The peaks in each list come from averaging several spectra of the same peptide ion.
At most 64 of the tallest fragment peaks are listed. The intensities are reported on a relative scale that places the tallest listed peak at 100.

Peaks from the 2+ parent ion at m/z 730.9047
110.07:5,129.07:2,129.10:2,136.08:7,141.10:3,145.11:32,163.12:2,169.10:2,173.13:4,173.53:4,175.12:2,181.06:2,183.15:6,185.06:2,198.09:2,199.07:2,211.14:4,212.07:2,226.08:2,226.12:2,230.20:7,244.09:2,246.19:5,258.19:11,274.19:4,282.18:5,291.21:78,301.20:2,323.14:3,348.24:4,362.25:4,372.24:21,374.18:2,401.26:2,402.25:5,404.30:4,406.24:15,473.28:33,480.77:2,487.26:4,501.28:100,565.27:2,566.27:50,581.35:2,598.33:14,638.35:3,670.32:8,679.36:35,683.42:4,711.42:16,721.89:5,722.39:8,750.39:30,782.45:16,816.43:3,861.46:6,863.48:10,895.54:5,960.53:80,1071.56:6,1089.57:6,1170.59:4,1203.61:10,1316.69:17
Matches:
1. [+144.1021]-LNEPLALC[+57.0215]DK[+144.1021] (confidence 0.99)
Mods: an iTRAQ 4-plex tag on the N-terminus, carbamidomethylation on C8 and an iTRAQ 4-plex tag on K10 | Backbone bonds with an ion: 9 of 9 | Order not fixed by the main ion series: none
Marked peaks:
110.07:5 "?",129.07:2 "?",129.10:2 "?",136.08:7 "?",141.10:3 "?",145.11:32 "intact tag",163.12:2 "?",169.10:2 "?",173.13:4 "?",173.53:4 "?",175.12:2 "?",181.06:2 "?",183.15:6 "internal PL-CO",185.06:2 "?",198.09:2 "?",199.07:2 "?",211.14:4 "internal PL",212.07:2 "?",226.08:2 "internal NE-H2O",226.12:2 "?",230.20:7 "a1",244.09:2 "internal NE",246.19:5 "?",258.19:11 "b1",274.19:4 "y1-NH3",282.18:5 "internal PLA",291.21:78 "y1",301.20:2 "?",323.14:3 "?",348.24:4 "?",362.25:4 "?",372.24:21 "b2",374.18:2 "?",401.26:2 "?",402.25:5 "?",404.30:4 "?",406.24:15 "y2",473.28:33 "a3",480.77:2 "y7²⁺",487.26:4 "?",501.28:100 "b3",565.27:2 "?",566.27:50 "y3",581.35:2 "?",598.33:14 "b4",638.35:3 "?",670.32:8 "internal PLALC[+57.0215]D",679.36:35 "y4",683.42:4 "a5",711.42:16 "b5",721.89:5 "prec-H2O²⁺",722.39:8 "prec-NH3²⁺",750.39:30 "y5",782.45:16 "b6",816.43:3 "?",861.46:6 "?",863.48:10 "y6",895.54:5 "b7",960.53:80 "y7",1071.56:6 "y8-H2O",1089.57:6 "y8",1170.59:4 "b9",1203.61:10 "y9",1316.69:17 "?"

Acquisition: This sample is of Plasmodium falciparum origin. The experiment used HCD for fragmentation.